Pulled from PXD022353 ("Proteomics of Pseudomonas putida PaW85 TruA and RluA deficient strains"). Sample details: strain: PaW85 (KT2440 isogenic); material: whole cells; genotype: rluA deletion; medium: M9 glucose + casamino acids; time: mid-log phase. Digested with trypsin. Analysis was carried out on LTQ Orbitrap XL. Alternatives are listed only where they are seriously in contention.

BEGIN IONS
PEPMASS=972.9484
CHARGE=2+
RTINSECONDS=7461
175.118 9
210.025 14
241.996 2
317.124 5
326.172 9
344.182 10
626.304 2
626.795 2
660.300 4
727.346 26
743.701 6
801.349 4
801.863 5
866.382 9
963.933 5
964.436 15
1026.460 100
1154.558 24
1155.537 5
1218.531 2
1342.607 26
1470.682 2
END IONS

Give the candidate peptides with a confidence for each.
LTEMQGMKPSDFNQYR
Probability correct: 99%
Not ruled out: -

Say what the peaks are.
175.118: y1
317.124: int. MQG
326.172: b3-H2O
344.182: b3
660.300: b6
727.346: y5
801.349: y13(2+)
963.933: precursor-H2O(2+)
964.436: precursor-NH3(2+)
1026.460: y8
1154.558: y9
1218.531: b11
1342.607: y11
1470.682: y12

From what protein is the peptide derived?
Colicin S4 and filamentous phage transport system (tolA, Q88NI6), residues 344 to 359.

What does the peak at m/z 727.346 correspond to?
m/z 727.346 is identified as y5, representing the last 5 residues (FNQYR), charge 1+.

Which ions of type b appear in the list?
b3, b6 and b11.

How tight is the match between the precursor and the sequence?
That is an error of -2.4 ppm, since the calculated m/z is 972.9508.